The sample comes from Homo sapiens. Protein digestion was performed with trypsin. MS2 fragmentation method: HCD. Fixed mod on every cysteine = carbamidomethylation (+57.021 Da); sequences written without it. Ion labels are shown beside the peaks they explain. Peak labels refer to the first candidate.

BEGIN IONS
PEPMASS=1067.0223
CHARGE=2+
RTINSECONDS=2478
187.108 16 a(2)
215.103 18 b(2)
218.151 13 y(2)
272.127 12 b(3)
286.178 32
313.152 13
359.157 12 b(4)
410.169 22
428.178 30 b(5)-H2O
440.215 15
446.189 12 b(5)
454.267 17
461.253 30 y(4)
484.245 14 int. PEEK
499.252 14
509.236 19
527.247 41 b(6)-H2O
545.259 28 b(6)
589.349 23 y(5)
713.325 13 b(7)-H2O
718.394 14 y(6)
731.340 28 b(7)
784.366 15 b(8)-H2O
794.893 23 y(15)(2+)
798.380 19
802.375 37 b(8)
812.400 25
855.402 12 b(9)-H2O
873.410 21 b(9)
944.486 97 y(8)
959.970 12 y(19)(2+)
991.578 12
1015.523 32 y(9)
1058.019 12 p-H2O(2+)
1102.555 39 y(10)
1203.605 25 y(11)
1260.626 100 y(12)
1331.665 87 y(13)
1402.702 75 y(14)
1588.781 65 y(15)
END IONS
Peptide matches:
* DVGSSVWAAGTSAPEEKGWAK | 0.99
Formula: C94H141N25O32 | Theoretical neutral mass: 2132.0174 Da | Error: +5.9 ppm | Share of listed intensity explained: 84% | Bond coverage: 16 of 20 | Source protein: Serine/threonine-protein phosphatase 6 regulatory subunit 2 (PPP6R2, O75170) | Species: Homo sapiens | Order taken from the database: D1-V2, P14-E15, G18-W19, A20-K21